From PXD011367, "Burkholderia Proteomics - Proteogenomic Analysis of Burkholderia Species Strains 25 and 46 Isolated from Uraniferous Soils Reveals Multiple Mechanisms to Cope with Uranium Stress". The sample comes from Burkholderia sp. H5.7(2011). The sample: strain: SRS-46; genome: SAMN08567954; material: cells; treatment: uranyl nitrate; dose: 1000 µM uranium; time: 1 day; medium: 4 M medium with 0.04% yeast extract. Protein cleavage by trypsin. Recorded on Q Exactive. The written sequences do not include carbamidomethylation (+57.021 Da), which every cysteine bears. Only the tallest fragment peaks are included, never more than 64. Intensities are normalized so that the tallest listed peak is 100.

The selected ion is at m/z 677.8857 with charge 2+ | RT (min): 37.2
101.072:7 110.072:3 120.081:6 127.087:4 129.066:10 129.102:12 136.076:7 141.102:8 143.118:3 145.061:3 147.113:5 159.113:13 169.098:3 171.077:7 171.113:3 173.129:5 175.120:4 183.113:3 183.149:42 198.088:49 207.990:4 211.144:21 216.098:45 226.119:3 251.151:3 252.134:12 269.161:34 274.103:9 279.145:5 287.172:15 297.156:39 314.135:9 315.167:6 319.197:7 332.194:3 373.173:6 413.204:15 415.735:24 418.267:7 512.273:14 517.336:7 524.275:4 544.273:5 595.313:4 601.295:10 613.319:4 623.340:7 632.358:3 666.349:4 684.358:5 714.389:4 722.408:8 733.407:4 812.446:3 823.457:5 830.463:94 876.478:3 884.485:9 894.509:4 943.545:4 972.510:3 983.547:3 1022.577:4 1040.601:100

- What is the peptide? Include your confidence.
  GASVPIPTDVVTAK [almost certain, 99%]

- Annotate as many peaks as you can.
  a2: 101.072
b2: 129.066
y1-H2O: 129.102
y1: 147.113
int(PI-CO): 183.149
b3-H2O: 198.088
int(PI): 211.144
b3: 216.098
a4: 287.172
b4-H2O: 297.156
int(PTD): 314.135
b4: 315.167
y3: 319.197
int(PTDV): 413.204
y8^2: 415.735
y4: 418.267
int(PTDVV): 512.273
y5: 517.336
int(PIPTD): 524.275
int(PTDVVT): 613.319
int(PIPTDV): 623.340
y6: 632.358
y7: 733.407
y8-H2O: 812.446
y8: 830.463
y9: 943.545
y10: 1040.601

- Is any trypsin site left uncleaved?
  It has none.

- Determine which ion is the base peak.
  Assignment for m/z 1040.601: y10, i.e. the last 10 residues (PIPTDVVTAK), charge 1+.

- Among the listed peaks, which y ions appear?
  y1, y3, y4, y5, y6, y7, y8, y9 and y10.